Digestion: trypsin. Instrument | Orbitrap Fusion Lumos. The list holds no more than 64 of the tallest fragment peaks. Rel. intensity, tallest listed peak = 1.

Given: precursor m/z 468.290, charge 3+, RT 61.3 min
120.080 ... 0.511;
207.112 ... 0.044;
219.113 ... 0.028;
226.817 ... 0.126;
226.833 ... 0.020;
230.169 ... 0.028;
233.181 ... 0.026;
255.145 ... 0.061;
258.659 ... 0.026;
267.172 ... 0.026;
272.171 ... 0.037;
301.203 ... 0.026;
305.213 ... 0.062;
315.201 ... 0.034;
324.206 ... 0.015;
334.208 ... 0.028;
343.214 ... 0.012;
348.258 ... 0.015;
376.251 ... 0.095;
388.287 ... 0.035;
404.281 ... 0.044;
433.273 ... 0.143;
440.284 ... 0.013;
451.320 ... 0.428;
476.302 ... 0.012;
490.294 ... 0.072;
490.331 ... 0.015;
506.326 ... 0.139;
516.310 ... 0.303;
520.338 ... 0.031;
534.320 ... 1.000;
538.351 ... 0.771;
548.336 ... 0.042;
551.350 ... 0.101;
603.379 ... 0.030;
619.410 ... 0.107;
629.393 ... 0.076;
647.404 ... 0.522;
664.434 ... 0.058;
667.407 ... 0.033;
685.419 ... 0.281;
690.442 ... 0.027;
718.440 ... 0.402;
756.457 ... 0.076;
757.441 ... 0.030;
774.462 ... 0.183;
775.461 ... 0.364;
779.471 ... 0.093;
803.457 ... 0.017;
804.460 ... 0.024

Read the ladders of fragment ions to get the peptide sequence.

The precursor has m/z 468.290 and charge 3+, which gives a neutral mass of 1401.848 Da.

With water plus a proton (19.018) as the starting point, the y ladder from the C-terminus reads:
y1 451.320: +432.302 = K(+304.21)
y2 538.351: +87.031 = S
y3 685.419: +147.068 = F
y4 756.457: +71.038 = A
From the last y ion to the whole peptide (MH+): 646.40 = tentatively R + W, after taking off the terminal +304.21, order unknown

b ladder (N-terminus first), start = proton (1.007):
b1 376.251: +375.244 = A with the terminal +304.21
b2 433.273: +57.022 = G
b3 534.320: +101.047 = T
b4 647.404: +113.084 = L/I
b5 718.440: +71.036 = A
What remains between the final b ion and the whole peptide (MH+, less water)? 666.40 = an unresolved gap

Match = [TMTpro]-AGTIAFSK[TMTpro], mass (calc.) = 1401.848 Da. The masses do not tell L from I, so that choice is not read from the ladders.

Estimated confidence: 0.99
Peaks accounted for: y1 451.320; y2 538.351; y3 685.419; y3 2+ 343.214; y4 756.457; b1 376.251; b2 433.273; b3 534.320; b4 647.404; b5 718.440; y2-H2O 520.338; y3-H2O 667.407; y3-H2O 2+ 334.208; b3-H2O 516.310; b4-H2O 629.393; a1 348.258; a3 506.326; a4 619.410; a5 690.442; int(AF) 219.113; immonium F 120.080; cleaved tag 305.213